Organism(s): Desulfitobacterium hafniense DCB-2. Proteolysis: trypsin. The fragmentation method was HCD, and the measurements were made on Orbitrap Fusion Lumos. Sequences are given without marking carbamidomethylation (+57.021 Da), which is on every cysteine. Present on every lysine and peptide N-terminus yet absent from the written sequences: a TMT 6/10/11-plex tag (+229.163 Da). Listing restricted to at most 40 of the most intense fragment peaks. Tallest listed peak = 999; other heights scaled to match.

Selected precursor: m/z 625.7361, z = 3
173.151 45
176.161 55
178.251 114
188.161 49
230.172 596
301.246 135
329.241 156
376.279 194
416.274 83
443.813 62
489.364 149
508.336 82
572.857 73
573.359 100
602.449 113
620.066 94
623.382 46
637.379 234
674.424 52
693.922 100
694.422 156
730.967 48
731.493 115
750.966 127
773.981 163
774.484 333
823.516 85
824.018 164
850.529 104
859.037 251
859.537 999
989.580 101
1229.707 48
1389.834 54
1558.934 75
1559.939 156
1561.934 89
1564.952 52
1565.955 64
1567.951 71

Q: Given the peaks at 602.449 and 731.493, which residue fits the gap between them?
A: A gap of 129.044 fits glutamate (E), residue mass 129.043.

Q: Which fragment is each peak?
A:
ion	m/z
y1	376.28
y2	489.36
y3	602.45
y4	731.49
y6	989.58
y9(2+)	773.98
b1	329.24
b2	416.27
b4(2+)	443.81
b5(2+)	508.34
b6(2+)	572.86
b7(2+)	637.38
b8(2+)	693.92
a1	301.25
precursor-17(3+)	620.07
intact tag	230.17
b6(2+) M+1	573.36
b8(2+) M+1	694.42

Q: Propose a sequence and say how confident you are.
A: VSLKEEELLK [high]

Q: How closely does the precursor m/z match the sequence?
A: Theory gives m/z 625.7305; the error is then +8.9 ppm.

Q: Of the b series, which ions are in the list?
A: b1, b2, b4, b5, b6, b7 and b8.

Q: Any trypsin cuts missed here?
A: missed=1; after K4.